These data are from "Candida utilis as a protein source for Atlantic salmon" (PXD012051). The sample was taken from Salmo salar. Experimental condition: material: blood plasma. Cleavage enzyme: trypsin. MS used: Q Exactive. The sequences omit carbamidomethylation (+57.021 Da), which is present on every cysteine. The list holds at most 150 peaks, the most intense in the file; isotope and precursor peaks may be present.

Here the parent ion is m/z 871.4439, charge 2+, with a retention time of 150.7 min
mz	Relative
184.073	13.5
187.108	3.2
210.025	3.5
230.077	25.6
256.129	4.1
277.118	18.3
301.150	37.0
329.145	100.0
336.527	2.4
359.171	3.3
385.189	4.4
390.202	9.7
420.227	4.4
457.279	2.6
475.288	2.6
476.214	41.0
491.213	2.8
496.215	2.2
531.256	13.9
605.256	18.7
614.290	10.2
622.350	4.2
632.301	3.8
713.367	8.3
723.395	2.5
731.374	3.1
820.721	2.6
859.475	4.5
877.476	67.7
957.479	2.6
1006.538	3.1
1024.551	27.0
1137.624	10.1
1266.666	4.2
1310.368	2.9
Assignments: 230.08 -> b2+ | 256.13 -> internal PGT | 277.12 -> internal FE | 301.15 -> a3+ | 329.15 -> b3+ | 390.20 -> internal FEL | 457.28 -> y4-H2O+ | 475.29 -> y4+ | 476.21 -> b4+ | 491.21 -> internal DVFE | 531.26 -> internal PGTFQ | 605.26 -> b5+ | 622.35 -> y5+ | 632.30 -> internal PGTFQT | 723.40 -> y6+ | 859.48 -> y8-H2O+ | 877.48 -> y8+ | 1006.54 -> y9-H2O+ | 1024.55 -> y9+ | 1137.62 -> y10+ | 1266.67 -> y11+
Call: [Carbamyl]-ADVFELFPGTFQTVK
Assignment confidence: 90%
Modified residues: carbamylation on the N-terminus | Cleavages seen: 9 of 14 | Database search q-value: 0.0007 | Residues whose order the peaks leave open: A1-D2, P8-G9, Q12-K15